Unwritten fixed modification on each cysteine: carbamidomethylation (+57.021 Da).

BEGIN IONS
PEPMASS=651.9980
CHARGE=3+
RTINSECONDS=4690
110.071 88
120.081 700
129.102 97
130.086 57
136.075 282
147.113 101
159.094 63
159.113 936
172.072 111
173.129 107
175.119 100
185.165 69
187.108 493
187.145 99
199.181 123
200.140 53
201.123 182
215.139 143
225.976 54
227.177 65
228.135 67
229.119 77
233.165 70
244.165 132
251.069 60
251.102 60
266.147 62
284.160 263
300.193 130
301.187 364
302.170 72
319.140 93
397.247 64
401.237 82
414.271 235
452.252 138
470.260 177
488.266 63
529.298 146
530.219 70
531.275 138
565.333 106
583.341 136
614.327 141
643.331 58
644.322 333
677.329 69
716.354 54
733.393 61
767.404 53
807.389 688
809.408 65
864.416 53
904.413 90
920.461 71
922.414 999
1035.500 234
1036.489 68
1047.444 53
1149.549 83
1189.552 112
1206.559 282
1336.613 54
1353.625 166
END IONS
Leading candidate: SVITSIFGNLDYDDIGPK (confidence 0.99)
Molecular formula: C88H136N20O30; Precursor mass error: -0.5 ppm
Peak annotations: immonium F at 120.081; y1-H2O at 129.102; y1-NH3 at 130.086; immonium Y at 136.075; y1 at 147.113; a2 at 159.113; internal-GN at 172.072; internal-SI-CO at 173.129; b2 at 187.108; internal-IT-CO at 187.145; internal-NL-CO at 200.140; internal-SI at 201.123; internal-IT at 215.139; internal-NL at 228.135; internal-LD at 229.119; y2 at 244.165; y3-NH3 at 284.160; b3 at 300.193; y3 at 301.187; internal-ITS at 302.170; internal-FGN at 319.140; y4-NH3 at 397.247; b4 at 401.237; y4 at 414.271; b5-H2O at 470.260; b5 at 488.266; y5 at 529.298; b6-H2O at 583.341; y6 at 644.322; y7 at 807.389; y8-H2O at 904.413; y8 at 922.414; y9 at 1035.500; y10 at 1149.549; y11 at 1206.559; y12-NH3 at 1336.613; y12 at 1353.625

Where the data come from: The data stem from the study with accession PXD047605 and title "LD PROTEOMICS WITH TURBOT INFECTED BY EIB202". Sample organism: Scophthalmus maximus. Conditions of this sample: material: liver lipid droplets; time: 48 hours post-injection; treatment: PBS injection (control). Protease used: trypsin. Fragment spectra were generated by HCD and measured on Q Exactive HF.